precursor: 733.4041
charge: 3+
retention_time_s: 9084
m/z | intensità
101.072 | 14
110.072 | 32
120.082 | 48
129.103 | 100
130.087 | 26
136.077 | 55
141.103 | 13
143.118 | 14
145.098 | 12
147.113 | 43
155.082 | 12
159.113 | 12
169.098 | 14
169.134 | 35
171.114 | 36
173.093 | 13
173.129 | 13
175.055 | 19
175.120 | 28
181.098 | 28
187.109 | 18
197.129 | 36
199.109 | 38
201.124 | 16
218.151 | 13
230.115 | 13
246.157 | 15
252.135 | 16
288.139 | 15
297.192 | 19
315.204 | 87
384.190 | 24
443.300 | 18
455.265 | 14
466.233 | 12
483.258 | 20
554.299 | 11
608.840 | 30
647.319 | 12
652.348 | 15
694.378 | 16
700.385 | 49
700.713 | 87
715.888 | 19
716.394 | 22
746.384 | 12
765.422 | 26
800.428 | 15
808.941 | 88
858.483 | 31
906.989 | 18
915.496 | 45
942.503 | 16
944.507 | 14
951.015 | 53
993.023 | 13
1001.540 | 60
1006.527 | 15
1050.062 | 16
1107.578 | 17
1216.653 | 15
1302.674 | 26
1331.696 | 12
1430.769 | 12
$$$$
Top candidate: VPTANVSVVDLTC(cam)R(cit)LEKPAK - 99%
Mods: carbamidomethylation on C13 and citrullination on R14; Molecular formula: C95H164N26O31S; Calculated mass: 2197.1777 Da; Mass error: +5.8 ppm; Matched intensity: 75%; Cleavages seen: 14 of 19; Protein match: Glyceraldehyde-3-phosphate dehydrogenase (GAPDH, P04406); Protein positions: 235-254; Protein's organism: Homo sapiens; Observed mass: 2197.190 Da
Assignments: y1-H2O (129.103), y14^2 (808.941), y19^3 iso1 (700.713), y3 (315.204), y18^2 (1001.540), y17^2 (951.015), y19^3 (700.385), y16^2 (915.496), y1 (147.113), int PT (199.109), b2 (197.129), int PT-CO (171.114), a2 (169.134), y15^2 (858.483), y10^2 (608.840), int PT-H2O (181.098), y13^2 (765.422), y1-NH3 (130.087), int PTAN (384.190), y12^2 iso1 (716.394), b5 (483.258), y12^2 (715.888), y3-H2O (297.192), int VS (187.109), y4 (443.300), y16-NH3^2 (906.989), y19^2 (1050.062), y2-NH3 (201.124), b17^2 (942.503), y14-NH3^2 (800.428), int PA (169.098), a5 (455.265), y2 (218.151), y18-NH3^2 (993.023), int PA-CO (141.103), int TA (173.093), y12 (1430.769), int VS-CO (159.113), b5-NH3 (466.233), int TA-CO (145.098), int TA-H2O (155.082), y11 (1331.696)

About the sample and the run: Sample: Homo sapiens. The sample: material: cell line; strain: IOSE397. The protease used was trypsin. Precursor fragmentation: HCD.